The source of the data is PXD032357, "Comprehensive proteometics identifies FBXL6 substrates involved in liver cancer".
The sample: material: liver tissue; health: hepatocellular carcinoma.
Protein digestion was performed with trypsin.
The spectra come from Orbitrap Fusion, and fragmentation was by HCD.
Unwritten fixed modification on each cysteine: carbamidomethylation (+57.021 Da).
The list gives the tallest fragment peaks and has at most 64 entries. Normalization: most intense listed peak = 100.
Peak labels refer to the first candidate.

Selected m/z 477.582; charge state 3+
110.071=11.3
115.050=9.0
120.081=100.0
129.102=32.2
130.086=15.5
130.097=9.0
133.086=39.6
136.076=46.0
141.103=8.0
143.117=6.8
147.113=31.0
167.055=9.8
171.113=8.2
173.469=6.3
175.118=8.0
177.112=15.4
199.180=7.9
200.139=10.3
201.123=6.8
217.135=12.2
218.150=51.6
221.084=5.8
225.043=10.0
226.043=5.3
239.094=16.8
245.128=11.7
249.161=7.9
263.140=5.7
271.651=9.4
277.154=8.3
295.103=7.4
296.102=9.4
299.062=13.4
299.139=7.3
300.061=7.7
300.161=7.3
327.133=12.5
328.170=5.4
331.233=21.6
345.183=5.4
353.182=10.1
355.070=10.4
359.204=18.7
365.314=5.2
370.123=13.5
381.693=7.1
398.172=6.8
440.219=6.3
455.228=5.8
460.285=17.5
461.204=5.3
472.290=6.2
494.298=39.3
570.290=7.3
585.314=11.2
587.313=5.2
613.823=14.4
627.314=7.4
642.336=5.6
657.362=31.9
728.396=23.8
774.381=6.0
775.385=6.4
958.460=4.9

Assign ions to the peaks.
147.113 y1 +K; 218.150 y2 +A; 331.233 y3 +I; 494.298 y4 +Y; 657.362 y5 +Y; 728.396 y6 +A; 642.336 y10++; 245.128 b2 +FP; 461.204 b4 +TD; 774.381 b6 +K[GG]A; 129.102 y1-H2O; 130.086 y1-NH3; 200.139 y2-H2O; 201.123 y2-NH3; 217.135 a2; 249.161 internal YI-CO; 277.154 internal YI; 299.139 internal YY-CO; 327.133 internal YY; 398.172 internal AYY; 440.219 internal YYI; 627.314 internal PTDK[GG]A; 120.081 imm F; 136.076 imm Y

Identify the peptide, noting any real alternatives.
1. FPTDK[GG]AYYIAK (prob. 99%)

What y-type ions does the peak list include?
y1, y2, y3, y4, y5, y6 and y10.